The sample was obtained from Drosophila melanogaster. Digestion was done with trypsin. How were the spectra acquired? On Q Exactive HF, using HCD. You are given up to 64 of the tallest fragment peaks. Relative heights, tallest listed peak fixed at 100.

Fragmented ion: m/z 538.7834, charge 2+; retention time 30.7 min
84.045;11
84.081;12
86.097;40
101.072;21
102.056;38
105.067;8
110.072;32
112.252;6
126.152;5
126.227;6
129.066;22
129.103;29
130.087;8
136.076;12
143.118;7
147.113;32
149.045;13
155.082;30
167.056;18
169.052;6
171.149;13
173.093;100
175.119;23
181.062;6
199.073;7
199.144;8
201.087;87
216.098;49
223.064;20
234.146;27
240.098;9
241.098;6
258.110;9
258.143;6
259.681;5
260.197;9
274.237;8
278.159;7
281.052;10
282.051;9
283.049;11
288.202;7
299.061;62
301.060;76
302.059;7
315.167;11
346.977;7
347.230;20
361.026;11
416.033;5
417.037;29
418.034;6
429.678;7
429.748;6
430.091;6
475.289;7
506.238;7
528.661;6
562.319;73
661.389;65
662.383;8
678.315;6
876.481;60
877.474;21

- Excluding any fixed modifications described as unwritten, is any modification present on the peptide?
  Negative.

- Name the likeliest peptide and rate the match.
    AESQVSQLSK | 99%

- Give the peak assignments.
  147.113 y1, 234.146 y2, 347.230 y3, 475.289 y4, 562.319 y5, 661.389 y6, 876.481 y8, 201.087 b2, 129.103 y1-H2O, 130.087 y1-NH3, 173.093 a2, 315.167 int(SQV), 84.045 immonium E-H2O, 84.081 immonium K-NH3, 86.097 immonium L/I, 101.072 immonium Q, 102.056 immonium E

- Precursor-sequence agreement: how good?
  The expected m/z is 538.7828, making the error +1.2 ppm.